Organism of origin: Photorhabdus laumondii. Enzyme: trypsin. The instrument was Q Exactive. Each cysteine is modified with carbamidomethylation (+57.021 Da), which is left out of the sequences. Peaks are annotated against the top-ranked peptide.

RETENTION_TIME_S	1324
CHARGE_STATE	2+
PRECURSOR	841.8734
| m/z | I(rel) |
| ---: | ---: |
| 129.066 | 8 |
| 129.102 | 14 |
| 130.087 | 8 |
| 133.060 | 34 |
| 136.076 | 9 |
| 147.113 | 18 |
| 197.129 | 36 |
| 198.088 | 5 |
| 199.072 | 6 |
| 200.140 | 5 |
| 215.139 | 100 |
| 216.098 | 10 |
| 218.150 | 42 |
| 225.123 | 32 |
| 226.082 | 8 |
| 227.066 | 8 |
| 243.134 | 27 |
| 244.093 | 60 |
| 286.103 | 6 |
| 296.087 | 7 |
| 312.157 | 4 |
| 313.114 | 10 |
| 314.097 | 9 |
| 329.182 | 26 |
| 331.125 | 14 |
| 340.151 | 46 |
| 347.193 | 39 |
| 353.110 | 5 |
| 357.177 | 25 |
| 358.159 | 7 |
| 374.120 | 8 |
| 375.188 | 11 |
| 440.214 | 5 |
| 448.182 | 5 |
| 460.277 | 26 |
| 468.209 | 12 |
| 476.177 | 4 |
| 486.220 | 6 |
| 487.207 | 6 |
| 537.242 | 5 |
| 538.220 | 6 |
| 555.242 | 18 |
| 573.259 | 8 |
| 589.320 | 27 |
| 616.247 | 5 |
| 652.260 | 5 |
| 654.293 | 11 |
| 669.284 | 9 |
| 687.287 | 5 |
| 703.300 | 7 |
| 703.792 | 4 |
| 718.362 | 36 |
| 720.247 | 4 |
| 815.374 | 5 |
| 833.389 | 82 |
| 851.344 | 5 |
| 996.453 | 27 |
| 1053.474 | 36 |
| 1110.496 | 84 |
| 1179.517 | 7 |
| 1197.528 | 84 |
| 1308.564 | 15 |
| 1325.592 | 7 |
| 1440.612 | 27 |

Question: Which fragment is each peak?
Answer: 147.113 is y1 +K, 218.150 is y2 +A, 347.193 is y3 +E, 460.277 is y4 +I, 589.320 is y5 +E, 718.362 is y6 +E, 833.389 is y7 +N[Deamidated], 996.453 is y8 +Y, 1053.474 is y9 +G, 1110.496 is y10 +G, 1197.528 is y11 +S, 1325.592 is y12 +Q, 1440.612 is y13 +D, 243.134 is b2 +EI, 358.159 is b3 +D, 486.220 is b4 +Q, 129.102 is y1-18, 130.087 is y1-17, 200.140 is y2-18, 329.182 is y3-18, 815.374 is y7-18, 1179.517 is y11-18, 1308.564 is y12-17, 654.293 is y12-18^2+, 225.123 is b2-18, 340.151 is b3-18, 468.209 is b4-18, 555.242 is b5-18, 669.284 is b7-18, 215.139 is a2, 198.088 is internal QS-18, 216.098 is internal QS, 244.093 is internal DQ, 313.114 is internal DQS-18, 331.125 is internal DQS, 357.177 is internal IDQ, 374.120 is internal N[Deamidated]EE, 487.207 is internal N[Deamidated]EEI, 136.076 is Imm-Y

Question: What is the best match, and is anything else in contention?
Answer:
1. EIDQSGGYN[Deamidated]EEIEAK (prob. 0.99)

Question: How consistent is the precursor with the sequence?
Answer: With a calculated m/z of 841.8732, the error comes to +0.2 ppm.

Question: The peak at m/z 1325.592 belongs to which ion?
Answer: m/z 1325.592 corresponds to y12, i.e. the last 12 residues (QSGGYNEEIEAK), charge 1+.

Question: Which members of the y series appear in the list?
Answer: y1, y2, y3, y4, y5, y6, y7, y8, y9, y10, y11, y12 and y13.

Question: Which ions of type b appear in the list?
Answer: b2, b3 and b4.